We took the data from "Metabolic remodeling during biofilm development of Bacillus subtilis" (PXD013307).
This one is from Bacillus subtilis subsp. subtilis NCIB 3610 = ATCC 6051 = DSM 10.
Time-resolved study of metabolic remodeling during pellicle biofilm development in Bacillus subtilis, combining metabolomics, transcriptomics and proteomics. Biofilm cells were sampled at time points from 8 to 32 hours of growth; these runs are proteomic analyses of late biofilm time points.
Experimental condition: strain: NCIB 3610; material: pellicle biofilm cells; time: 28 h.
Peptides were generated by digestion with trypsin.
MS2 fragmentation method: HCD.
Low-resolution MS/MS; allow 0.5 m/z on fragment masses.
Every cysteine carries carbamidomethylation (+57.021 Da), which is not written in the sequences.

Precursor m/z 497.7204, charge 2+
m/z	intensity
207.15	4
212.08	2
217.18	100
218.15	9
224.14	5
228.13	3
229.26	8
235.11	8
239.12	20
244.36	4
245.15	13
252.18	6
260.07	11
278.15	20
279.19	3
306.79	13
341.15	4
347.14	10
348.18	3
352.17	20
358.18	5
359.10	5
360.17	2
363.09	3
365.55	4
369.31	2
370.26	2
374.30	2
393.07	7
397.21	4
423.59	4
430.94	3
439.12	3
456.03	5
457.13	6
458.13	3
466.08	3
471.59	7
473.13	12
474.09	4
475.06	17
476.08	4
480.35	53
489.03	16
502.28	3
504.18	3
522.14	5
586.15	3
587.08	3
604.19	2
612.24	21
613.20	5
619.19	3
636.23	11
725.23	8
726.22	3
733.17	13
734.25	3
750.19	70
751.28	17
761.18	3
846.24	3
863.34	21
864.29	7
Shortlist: {"MINNEDMK": "99%"}
PTMs: none
Precursor mass error: +0.3 ppm
Share of listed intensity explained: 51%
Protein match: N-acetylmuramic acid 6-phosphate etherase (murQ, Q45582)
Position in protein: 33-40
Species: Bacillus subtilis
Precursor neutral mass: 993.426 Da
Assigned peaks: a_2+ = 217.18, b_2+ = 245.15, y_2-H2O+ = 260.07, y_2+ = 278.15, b_3-H2O+ = 341.15, b_3+ = 359.10, y_3+ = 393.07, b_4+ = 473.13, b_4+ iso1 = 474.09, y_4-H2O+ = 504.18, y_4+ = 522.14, y_5-NH3+ = 619.19, y_5+ = 636.23, y_6-NH3+ = 733.17, y_6-NH3+ iso1 = 734.25, y_6+ = 750.19, y_6+ iso1 = 751.28, y_7+ = 863.34, y_7+ iso1 = 864.29